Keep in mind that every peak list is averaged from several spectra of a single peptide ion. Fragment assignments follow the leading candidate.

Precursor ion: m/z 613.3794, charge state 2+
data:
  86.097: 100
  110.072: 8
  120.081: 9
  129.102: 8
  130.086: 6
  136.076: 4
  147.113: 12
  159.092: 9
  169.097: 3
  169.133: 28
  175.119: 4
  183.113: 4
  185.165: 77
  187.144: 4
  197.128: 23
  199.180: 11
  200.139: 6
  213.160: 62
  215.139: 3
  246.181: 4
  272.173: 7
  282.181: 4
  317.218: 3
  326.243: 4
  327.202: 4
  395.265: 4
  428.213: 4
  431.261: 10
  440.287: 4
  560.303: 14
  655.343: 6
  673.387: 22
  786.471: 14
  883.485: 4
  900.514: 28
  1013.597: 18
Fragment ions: imm. L/I 86.10; a2 185.17; b2 213.16; y8 900.51; y6 673.39; y9 1013.60; y5 560.30; y7 786.47; y1 147.11; y4 431.26; y1-H2O 129.10; y1-NH3 130.09; b4 440.29; internal LENA 428.21; b3 326.24; y8-NH3 883.49; y2 246.18; y3 317.22
Proposed peptide: VLINLLENAVK
Match confidence: confident, 99%
Modifications: none | Calculated mass: 1224.7442 Da | Explained intensity: 74% | From protein: Sensor protein KdpD (kdpD, P21865) | Location: 781-791 | Residues the ladder does not order: V1-L2

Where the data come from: Organism(s): Escherichia coli. MS/MS fragmentation: HCD.